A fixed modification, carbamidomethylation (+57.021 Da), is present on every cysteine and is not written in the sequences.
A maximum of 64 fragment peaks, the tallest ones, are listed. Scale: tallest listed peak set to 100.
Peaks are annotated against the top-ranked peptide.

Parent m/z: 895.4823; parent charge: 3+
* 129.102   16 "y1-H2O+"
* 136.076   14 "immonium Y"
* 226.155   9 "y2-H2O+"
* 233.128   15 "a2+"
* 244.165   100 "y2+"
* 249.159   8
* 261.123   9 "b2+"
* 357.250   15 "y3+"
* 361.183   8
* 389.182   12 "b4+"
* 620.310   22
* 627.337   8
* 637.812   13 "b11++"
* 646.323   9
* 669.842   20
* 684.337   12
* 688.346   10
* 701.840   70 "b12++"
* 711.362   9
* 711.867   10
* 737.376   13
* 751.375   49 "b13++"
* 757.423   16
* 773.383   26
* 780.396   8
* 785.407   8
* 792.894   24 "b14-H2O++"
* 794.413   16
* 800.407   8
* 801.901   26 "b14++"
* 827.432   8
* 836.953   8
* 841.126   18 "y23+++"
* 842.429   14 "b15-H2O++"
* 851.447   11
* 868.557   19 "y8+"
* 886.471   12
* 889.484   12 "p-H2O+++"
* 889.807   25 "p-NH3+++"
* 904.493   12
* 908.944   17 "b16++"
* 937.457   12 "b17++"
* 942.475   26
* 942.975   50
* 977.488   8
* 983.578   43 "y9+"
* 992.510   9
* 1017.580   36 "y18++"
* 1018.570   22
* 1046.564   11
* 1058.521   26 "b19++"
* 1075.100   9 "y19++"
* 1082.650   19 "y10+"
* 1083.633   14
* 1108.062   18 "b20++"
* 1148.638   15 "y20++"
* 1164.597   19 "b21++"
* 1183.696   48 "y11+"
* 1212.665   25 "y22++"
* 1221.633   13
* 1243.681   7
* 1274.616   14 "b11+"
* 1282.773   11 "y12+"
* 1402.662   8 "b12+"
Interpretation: YPGAFDRPELQQVTVDGLEVLIPK
Chance of being right: 98%
Runners-up: nothing close
Modifications: none; Formula: C123H194N30O37; Error: +1.1 ppm; Share of listed intensity explained: 65%; Cleavages seen: 16 of 23

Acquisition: Experimental condition: run type: standard. Fragmentation method: HCD. Material: synthetic peptides.